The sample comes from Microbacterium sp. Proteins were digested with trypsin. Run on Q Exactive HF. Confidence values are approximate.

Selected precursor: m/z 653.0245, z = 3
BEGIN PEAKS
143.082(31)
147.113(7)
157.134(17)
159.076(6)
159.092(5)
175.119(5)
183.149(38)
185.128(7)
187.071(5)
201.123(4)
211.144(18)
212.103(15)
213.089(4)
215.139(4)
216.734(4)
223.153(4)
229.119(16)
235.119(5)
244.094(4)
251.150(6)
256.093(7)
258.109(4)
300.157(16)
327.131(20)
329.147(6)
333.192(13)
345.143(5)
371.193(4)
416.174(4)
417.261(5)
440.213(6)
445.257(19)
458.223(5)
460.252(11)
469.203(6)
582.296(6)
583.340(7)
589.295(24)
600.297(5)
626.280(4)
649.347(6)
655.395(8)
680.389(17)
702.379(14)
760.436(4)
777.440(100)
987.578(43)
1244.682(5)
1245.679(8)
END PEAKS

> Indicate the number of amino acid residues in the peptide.
The peptide has 19 residues.

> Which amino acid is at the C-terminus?
Lysine [K].

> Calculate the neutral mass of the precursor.
1956.052 Da, i.e. (m/z − 1.00728) × 3.

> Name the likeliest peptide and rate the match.
AAIDGTAIDAAPLPPHIWK
Posterior probability: 99%
Other contenders: none in contention

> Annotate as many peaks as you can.
- 143.082: b2
- 147.113: y1
- 157.134: int. AI-CO
- 159.076: int. GT
- 159.092: imm W
- 183.149: int. PL-CO
- 185.128: int. AI
- 187.071: int. DA
- 201.123: int. ID-CO
- 211.144: int. PL
- 223.153: int. HI-CO
- 229.119: int. ID
- 235.119: int. PH
- 251.150: int. HI
- 258.109: int. DAA
- 300.157: int. AID
- 333.192: y2
- 345.143: int. DGTA
- 371.193: b4
- 445.257: int. LPPH
- 583.340: y4
- 600.297: b7
- 655.395: int. PLPPHI
- 680.389: y5
- 777.440: y6
- 987.578: y8
- 1244.682: y11
- 1245.679: y11 iso1

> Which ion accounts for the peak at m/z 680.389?
It is y5 at m/z 680.389: the last 5 residues (PHIWK), charge 1+.

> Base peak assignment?
m/z 777.440 is identified as y6, representing the last 6 residues (PPHIWK), charge 1+.

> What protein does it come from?
Carbonic anhydrase (NMQ05_12100, A0ACD4B2T9, Microbacterium maritypicum), residues 113 to 131.